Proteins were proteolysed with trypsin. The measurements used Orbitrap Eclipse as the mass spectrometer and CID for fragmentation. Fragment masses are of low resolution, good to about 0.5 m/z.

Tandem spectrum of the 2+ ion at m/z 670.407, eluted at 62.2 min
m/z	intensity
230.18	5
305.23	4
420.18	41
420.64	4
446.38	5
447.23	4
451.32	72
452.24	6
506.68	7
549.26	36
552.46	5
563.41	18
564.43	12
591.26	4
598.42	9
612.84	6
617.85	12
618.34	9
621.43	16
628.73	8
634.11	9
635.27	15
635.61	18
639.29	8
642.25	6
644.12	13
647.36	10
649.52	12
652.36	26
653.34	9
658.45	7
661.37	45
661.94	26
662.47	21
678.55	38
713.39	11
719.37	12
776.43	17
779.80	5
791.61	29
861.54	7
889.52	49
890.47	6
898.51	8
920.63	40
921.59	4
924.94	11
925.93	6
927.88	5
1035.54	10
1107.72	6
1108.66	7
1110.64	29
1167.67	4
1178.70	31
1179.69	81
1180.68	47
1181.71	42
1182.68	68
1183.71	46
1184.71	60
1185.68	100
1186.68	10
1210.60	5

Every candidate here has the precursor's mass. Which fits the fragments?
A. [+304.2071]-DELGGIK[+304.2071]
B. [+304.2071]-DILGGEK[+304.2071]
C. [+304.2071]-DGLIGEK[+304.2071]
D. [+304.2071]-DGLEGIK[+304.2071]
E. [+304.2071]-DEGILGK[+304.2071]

A
How many b and y ions match? 12 for A, 4 for B, 4 for C, 8 for D and 8 for E.

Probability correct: 99%
Interpreted peaks:
y1+	451.32
y2+	564.43
y3+	621.43
y4+	678.55
y5+	791.61
y6+	920.63
b1+	420.18
b2+	549.26
b4+	719.37
b5+	776.43
b6+	889.52
a6+	861.54
precursor-H2O++	661.37
y1+ iso1	452.24
b6+ iso1	890.47
y6+ iso1	921.59